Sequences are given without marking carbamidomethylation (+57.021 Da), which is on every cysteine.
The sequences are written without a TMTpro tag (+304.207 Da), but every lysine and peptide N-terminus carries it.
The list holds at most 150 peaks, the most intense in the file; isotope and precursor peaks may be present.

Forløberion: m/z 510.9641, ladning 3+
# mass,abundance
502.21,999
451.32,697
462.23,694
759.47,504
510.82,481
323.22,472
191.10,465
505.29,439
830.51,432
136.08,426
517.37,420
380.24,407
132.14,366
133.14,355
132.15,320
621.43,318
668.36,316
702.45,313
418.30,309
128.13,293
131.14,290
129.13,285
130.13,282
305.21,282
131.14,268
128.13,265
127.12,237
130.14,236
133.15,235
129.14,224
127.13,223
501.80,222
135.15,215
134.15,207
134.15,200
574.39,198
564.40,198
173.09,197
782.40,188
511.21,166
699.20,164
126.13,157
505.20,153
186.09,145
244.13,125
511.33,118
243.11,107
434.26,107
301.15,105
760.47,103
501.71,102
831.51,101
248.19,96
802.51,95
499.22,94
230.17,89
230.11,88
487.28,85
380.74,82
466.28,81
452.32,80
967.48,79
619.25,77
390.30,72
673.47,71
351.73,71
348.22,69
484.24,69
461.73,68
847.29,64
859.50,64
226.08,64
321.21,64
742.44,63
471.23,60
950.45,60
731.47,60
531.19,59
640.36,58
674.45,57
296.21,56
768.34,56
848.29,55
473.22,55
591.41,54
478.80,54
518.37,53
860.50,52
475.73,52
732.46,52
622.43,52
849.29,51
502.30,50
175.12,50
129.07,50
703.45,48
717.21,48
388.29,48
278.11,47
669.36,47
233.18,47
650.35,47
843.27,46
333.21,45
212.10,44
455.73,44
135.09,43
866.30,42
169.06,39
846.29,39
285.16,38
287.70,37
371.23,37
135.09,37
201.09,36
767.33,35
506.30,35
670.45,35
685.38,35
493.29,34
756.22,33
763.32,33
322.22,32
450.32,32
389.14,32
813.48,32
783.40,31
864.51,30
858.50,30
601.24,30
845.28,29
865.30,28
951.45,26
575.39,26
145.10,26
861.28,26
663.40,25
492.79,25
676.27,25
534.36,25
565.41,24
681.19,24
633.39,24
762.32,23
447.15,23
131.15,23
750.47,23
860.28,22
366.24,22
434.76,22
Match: EAYNQGLK (confidence 99%)
Modified residues: only the fixed ones
Precursor error: +0.4 ppm
Intensity explained: 42%
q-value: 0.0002
Neutral mass: 1529.870 Da
Residues whose order the peaks leave open: none
Annotation: y1 = 451.32, b2 = 505.29, Y immonium = 136.08, reporter = 132.14, reporter = 133.14, reporter = 132.15, y3 = 621.43, b3 = 668.36, reporter = 128.13, reporter = 131.14, reporter = 129.13, reporter = 130.13, whole tag = 305.21, reporter = 131.14, reporter = 128.13, reporter = 127.12, reporter = 130.14, reporter = 133.15, reporter = 129.14, reporter = 127.13, reporter = 135.15, reporter = 134.15, reporter = 134.15, y2 = 564.40, b4 = 782.40, reporter = 126.13, b1 = 434.26, b2-H2O = 487.28, y1 13C = 452.32, b6 = 967.48, b6-NH3 = 950.45, a3 = 640.36, y3 13C = 622.43, b3 13C = 669.36, b3-H2O = 650.35, b2 13C = 506.30, b4 13C = 783.40, b6-NH3 13C = 951.45, y2 13C = 565.41, reporter = 131.15

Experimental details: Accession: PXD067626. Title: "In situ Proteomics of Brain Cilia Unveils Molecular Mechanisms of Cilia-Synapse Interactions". Source species: Mus musculus. Sample details: extract: streptavidin-enriched biotinylated proteins; fraction: fraction 5. The proteins underwent trypsin digestion. Fragmented by HCD.